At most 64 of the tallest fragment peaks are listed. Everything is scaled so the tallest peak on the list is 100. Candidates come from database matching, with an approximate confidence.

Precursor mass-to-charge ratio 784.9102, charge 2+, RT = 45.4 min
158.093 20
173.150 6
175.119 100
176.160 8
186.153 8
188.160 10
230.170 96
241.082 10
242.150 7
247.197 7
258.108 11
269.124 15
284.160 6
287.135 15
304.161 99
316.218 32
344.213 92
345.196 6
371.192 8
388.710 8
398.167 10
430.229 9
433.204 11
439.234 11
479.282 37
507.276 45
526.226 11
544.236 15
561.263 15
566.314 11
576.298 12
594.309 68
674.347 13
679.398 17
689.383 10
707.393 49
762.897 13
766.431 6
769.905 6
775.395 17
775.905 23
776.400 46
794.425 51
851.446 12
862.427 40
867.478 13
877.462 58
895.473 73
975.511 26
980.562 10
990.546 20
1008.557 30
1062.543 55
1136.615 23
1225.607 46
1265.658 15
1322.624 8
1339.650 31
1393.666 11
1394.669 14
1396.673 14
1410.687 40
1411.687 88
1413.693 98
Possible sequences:
- (+229.16)-NYSLSTIQEER [0.99]
Modifications: a TMT 6/10/11-plex tag on the N-terminus
Formula: C64[13C]4H110N17[15N]O24
Cleavages seen: 10 of 10
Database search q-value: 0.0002
Organism: Drosophila melanogaster
Neutral mass: 1567.806 Da
Labelled peaks: 158.093 [y1-NH3] | 175.119 [y1] | 230.170 [tag ion] | 242.150 [internal IQ] | 258.108 [internal QE] | 287.135 [y2-NH3] | 304.161 [y2] | 316.218 [a1] | 344.213 [b1] | 371.192 [internal IQE] | 430.229 [internal STIQ] | 433.204 [y3] | 479.282 [a2] | 507.276 [b2] | 544.236 [y4-NH3] | 561.263 [y4] | 566.314 [a3] | 576.298 [b3-H2O] | 594.309 [b3] | 674.347 [y5] | 679.398 [a4] | 689.383 [b4-H2O] | 707.393 [b4] | 766.431 [a5] | 775.395 [y6] | 775.905 [parent-H2O^2+] | 776.400 [parent-NH3^2+] | 794.425 [b5] | 862.427 [y7] | 867.478 [a6] | 877.462 [b6-H2O] | 895.473 [b6] | 975.511 [y8] | 980.562 [a7] | 990.546 [b7-H2O] | 1008.557 [b7] | 1062.543 [y9] | 1136.615 [b8] | 1225.607 [y10] | 1265.658 [b9]

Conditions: The sample is from Drosophila melanogaster. Conditions of this sample: run type: fraction series; strain: w1118; material: thorax (skeletal muscle), male; mixed conditions: age 1 week and 8 weeks; fraction: 12. The digestion used trypsin. The peptide ions were fragmented by HCD; the mass spectrometer was Orbitrap Fusion.